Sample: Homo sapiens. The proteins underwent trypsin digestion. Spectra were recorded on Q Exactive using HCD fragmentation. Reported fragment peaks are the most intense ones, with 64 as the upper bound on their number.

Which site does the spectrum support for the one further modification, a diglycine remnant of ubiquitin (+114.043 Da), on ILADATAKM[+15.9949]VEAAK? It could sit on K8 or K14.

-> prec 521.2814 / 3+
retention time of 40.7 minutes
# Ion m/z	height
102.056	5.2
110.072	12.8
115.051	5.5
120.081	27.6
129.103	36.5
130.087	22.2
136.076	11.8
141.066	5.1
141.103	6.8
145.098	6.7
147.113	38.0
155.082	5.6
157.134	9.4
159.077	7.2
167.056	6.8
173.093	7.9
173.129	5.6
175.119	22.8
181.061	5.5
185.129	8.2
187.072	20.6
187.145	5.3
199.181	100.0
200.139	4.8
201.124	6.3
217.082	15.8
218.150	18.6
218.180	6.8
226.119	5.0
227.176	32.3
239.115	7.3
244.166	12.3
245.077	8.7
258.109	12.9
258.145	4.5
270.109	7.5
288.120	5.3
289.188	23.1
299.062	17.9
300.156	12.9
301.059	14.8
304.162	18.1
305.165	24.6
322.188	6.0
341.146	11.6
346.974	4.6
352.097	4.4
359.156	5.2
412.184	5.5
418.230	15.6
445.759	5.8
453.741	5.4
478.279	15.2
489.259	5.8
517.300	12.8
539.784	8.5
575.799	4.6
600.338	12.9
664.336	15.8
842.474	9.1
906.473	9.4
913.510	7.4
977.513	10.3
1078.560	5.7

Answer: K8 (ILADATAK[+114.0429]M[+15.9949]VEAAK). Modification at K8 explains y1 at 147.113, y2 at 218.150 and y3 at 289.188; modification at K14 does not.

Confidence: almost certain, 99%
Fragment matches: imm(E) at 102.056 | y1-18 at 129.103 | y1-17 at 130.087 | y3^2 at 145.098 | y1 at 147.113 | int AT-18 at 155.082 | int LA-28 at 157.134 | int AD-28 at 159.077 | int AT at 173.093 | int LA at 185.129 | int AD at 187.072 | a2 at 199.181 | y2-18 at 200.139 | y2-17 at 201.124 | y2 at 218.150 | b2 at 227.176 | int ADA at 258.109 | int DAT-18 at 270.109 | int DAT at 288.120 | y3 at 289.188 | int LAD at 300.156 | int ADAT at 359.156 | y4 at 418.230 | y7^2 at 453.741 | y8^2 at 489.259 | y5 at 517.300 | y9^2 at 539.784 | y6-64 at 600.338 | y6 at 664.336 | y7-64 at 842.474 | y7 at 906.473 | y8-64 at 913.510 | y8 at 977.513 | y9 at 1078.560